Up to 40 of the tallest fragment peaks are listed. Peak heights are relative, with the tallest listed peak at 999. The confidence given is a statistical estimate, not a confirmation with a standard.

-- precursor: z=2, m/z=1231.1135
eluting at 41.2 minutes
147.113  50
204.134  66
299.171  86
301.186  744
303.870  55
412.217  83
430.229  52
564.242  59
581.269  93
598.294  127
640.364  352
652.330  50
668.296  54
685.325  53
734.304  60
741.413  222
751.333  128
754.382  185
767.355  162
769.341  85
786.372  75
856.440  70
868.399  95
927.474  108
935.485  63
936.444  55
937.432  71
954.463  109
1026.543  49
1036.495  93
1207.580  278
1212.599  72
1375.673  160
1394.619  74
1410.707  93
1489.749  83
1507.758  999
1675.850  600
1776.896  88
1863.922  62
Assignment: NALGNQSTPAPPTGEVADTPLEPGK
Probability: 99%
Mods: none
Chemical formula: C105H169N29O39
Monoisotopic mass: 2460.2132 Da
Precursor mass error: -0.3 ppm
Cleavages seen: 16 of 24
Source protein: Transforming acidic coiled-coil-containing protein 2 (TACC2, O95359)
Location: 1673-1697
Order not fixed by the main ion series: N1-L3, G4-Q6, P9-A10, P12-T13, G14-E15, P20-L21
Explained peaks: 147.11 y1+ | 204.13 y2+ | 301.19 y3+ | 430.23 y4+ | 640.36 y6+ | 741.41 y7+ | 856.44 y8+ | 927.47 y9+ | 1026.54 y10+ | 1212.60 y12+ | 1410.71 y14+ | 1507.76 y15+ | 754.38 y15++ | 1675.85 y17+ | 1776.90 y18+ | 1863.92 y19+ | 299.17 b3+ | 598.29 b6+ | 685.33 b7+ | 786.37 b8+ | 954.46 b10+ | 412.22 y4-H2O+ | 1489.75 y15-H2O+ | 581.27 b6-NH3+ | 668.30 b7-NH3+ | 769.34 b8-NH3+ | 936.44 b10-H2O+ | 937.43 b10-NH3+

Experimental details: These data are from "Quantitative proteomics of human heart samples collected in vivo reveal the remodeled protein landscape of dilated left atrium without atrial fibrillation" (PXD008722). The specimen is from Homo sapiens. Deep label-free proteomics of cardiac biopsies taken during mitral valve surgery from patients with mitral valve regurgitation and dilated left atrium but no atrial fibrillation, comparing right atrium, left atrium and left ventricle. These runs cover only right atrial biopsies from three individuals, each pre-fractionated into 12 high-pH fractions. Sample conditions: material: right atrium biopsy; clinical group: mitral valve regurgitation; fraction: 11. The protease here was trypsin. Fragment spectra were generated by HCD and measured on Q Exactive.